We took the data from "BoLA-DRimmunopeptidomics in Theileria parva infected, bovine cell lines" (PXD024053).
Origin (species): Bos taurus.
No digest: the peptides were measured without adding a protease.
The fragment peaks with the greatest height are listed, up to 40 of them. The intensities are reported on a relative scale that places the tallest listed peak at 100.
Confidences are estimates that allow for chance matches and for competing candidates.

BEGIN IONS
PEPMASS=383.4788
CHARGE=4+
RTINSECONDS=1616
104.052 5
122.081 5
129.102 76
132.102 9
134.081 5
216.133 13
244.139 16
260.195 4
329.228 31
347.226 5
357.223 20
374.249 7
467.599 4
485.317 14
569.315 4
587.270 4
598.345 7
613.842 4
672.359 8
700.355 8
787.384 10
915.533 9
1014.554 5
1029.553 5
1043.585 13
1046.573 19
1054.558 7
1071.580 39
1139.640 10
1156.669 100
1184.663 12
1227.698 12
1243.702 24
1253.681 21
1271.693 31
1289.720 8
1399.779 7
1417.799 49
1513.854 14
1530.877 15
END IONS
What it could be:
1. RSLKMQRNGISKL, 0.99
Molecular formula: C64H119N23O18S | Monoisotopic mass: 1529.8824 Da | Mass error: +2.4 ppm | Cleavages seen: 9 of 12 | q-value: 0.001 | Observed mass: 1529.886 Da
Matched peaks: y1 132.102; y2 260.195; y3 347.226; y8 915.533; y9 1046.573; b2 244.139; b3 357.223; b4 485.317; b8 1014.554; b9 1071.580; b10 1184.663; b11 1271.693; b12 1399.779; y9-NH3 1029.553; b5-H2O 598.345; b9-NH3 1054.558; b11-H2O 1253.681; a3 329.228; a9 1043.585; a10 1156.669; a11 1243.702; precursor 1530.877; int SK 216.133; Imm-M 104.052